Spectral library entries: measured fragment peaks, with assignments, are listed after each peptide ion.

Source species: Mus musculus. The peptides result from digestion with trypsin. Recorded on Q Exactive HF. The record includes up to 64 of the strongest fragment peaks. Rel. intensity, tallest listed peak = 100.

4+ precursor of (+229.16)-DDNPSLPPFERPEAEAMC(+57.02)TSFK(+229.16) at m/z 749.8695
120.081, int 19 = immonium F
133.043, int 17 = immonium C(cam)
167.082, int 15
171.077, int 9
188.160, int 4
207.113, int 8
211.350, int 5
217.134, int 5 = internal PF-CO
227.103, int 4 = internal PE
230.170, int 47 = whole tag
234.091, int 4
245.129, int 4 = internal PF
248.181, int 5
345.197, int 15 = b1
348.164, int 7
362.161, int 29
362.224, int 4
370.674, int 12
376.276, int 81 = y1
388.239, int 5
460.224, int 78 = b2
471.224, int 4 = internal PPFE
477.251, int 6
478.728, int 5
514.246, int 6
523.344, int 66 = y2
527.254, int 14
529.246, int 12
530.273, int 5 = internal PFER
546.272, int 11 = a3
548.776, int 5
557.240, int 12 = b3-NH3
562.772, int 11
574.267, int 100 = b3
585.303, int 6
610.299, int 6
610.376, int 58 = y3
627.325, int 7 = internal PPFER
671.320, int 15 = b4
711.424, int 36 = y4
730.357, int 21 = a5
740.342, int 52 = b5-H2O
758.352, int 61 = b5
762.435, int 11
825.430, int 7
843.441, int 23 = a6
853.423, int 15 = b6-H2O
871.435, int 31 = b6
948.471, int 7
956.448, int 10
962.468, int 16 = b15(2+)
983.990, int 6
997.987, int 9 = b16(2+)
1014.990, int 10 = y15(2+)
1025.506, int 7
1027.484, int 8
1053.500, int 16
1063.516, int 9 = b17(2+)
1064.017, int 13 = b17(2+) isotope
1096.542, int 8
1124.537, int 12
1227.590, int 7
1255.577, int 5
1324.600, int 4
Conf.: 99%

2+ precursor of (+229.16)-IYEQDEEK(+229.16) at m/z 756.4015
131.884, int 2
136.076, int 3 = immonium Y
156.077, int 2
173.150, int 2
175.119, int 3
176.160, int 3
186.153, int 3
188.160, int 8
211.649, int 44
229.167, int 2
230.170, int 100 = whole tag
232.355, int 2
248.181, int 3
282.181, int 3
284.686, int 2
304.042, int 11
315.259, int 18 = a1
342.270, int 2
343.254, int 24 = b1
376.276, int 17 = y1
478.323, int 3 = a2
505.317, int 4 = y2
506.318, int 9 = b2
596.360, int 3
607.364, int 3 = a3
634.362, int 11 = y3
694.317, int 2
735.423, int 2 = a4
749.386, int 3 = y4
763.418, int 9 = b4
877.443, int 3 = y5
878.445, int 10 = b5
1169.552, int 4 = y7
1354.674, int 4
Conf.: 99%

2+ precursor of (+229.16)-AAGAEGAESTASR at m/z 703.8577
121.101, int 5
152.057, int 9
158.092, int 8 = y1-NH3
175.119, int 35 = y1
193.578, int 5
211.632, int 5
211.641, int 100
230.170, int 71 = whole tag
245.124, int 5 = y2-NH3
288.203, int 96
301.206, int 10 = b1
304.028, int 28
372.244, int 8 = b2
376.275, int 8
416.235, int 31
429.265, int 6 = b3
500.303, int 6 = b4
521.266, int 6 = y5
546.344, int 6
547.327, int 8
629.345, int 7 = b5
643.398, int 6
686.367, int 10 = b6
686.403, int 18
757.403, int 6 = b7
1106.511, int 6 = y12
1196.382, int 6
Conf.: 99%